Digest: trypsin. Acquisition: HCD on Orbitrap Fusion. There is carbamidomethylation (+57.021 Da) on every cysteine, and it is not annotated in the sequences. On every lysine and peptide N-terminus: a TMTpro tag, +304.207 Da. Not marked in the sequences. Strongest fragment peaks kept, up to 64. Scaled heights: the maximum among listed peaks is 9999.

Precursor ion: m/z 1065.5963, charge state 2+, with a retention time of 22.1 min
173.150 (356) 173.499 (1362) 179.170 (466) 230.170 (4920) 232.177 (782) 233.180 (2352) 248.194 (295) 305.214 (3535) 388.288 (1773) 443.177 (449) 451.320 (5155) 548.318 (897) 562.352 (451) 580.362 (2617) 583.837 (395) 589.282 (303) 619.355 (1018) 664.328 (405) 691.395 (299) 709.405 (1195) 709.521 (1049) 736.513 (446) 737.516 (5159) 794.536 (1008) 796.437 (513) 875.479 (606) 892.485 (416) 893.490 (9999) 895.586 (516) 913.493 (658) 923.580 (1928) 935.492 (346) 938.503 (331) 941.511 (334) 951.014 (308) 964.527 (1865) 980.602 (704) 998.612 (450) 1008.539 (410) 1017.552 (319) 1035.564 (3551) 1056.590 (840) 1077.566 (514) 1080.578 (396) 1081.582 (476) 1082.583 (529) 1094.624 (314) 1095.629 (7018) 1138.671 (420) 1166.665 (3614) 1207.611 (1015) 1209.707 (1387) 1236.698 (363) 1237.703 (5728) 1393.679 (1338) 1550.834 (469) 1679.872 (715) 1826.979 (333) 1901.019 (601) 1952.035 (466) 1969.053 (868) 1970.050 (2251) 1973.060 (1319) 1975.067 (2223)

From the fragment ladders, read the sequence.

The precursor appears at m/z 1065.5963 with charge 2+; its neutral mass is 2129.178 Da.

y ladder, starting at 19.018 for water plus a proton, read from the C-terminus:
y1 451.320: +432.302 = K(+304.21)
y2 580.362: +129.042 = E
y3 709.405: +129.043 = E
y4 796.437: +87.032 = S
y5 893.490: +97.053 = P
y6 964.527: +71.037 = A
y7 1035.564: +71.037 = A
y9 1207.611: +172.047 = perhaps D + G (order unknown)
y? 1393.679: +186.068 = perhaps W, or A + D, or E + G (order unknown)
Step from the final y ion to the whole peptide (MH+): 736.51 = K(+304.21) with the terminal +304.21

Take a proton (1.007) as the start and read the b series from the N-terminus:
b1 737.516: +736.509 = K(+304.21) with the terminal +304.21
b2 794.536: +57.020 = G
b3 923.580: +129.044 = E
b4 980.602: +57.022 = G
b5 1095.629: +115.027 = D
b6 1166.665: +71.036 = A
b7 1237.703: +71.038 = A
b? 1550.834: +313.131 = an unresolved gap
b? 1679.872: +129.038 = E
Remainder from the last b ion to MH+ minus water: 432.30 = K(+304.21)

Peptide match KGEGDAAPSEEK; calc. mass 2129.179 Da.

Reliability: near certain, 99%
Ions assigned: 893.490 -> y5; 1095.629 -> b5; 1237.703 -> b7; 737.516 -> b1; 451.320 -> y1; 1166.665 -> b6; 1035.564 -> y7; 305.214 -> whole tag; 580.362 -> y2; 923.580 -> b3; 964.527 -> y6; 1209.707 -> a7; 1393.679 -> y11; 709.405 -> y3; 709.521 -> a1; 619.355 -> b7(2+); 1207.611 -> y9; 794.536 -> b2; 1056.590 -> precursor-H2O(2+); 1679.872 -> b11; 980.602 -> b4; 875.479 -> y5-H2O; 895.586 -> a3; 796.437 -> y4; 1550.834 -> b10; 562.352 -> y2-H2O; 443.177 -> internal PSEE; 1138.671 -> a6; 583.837 -> b6(2+); 1017.552 -> y7-H2O; 691.395 -> y3-H2O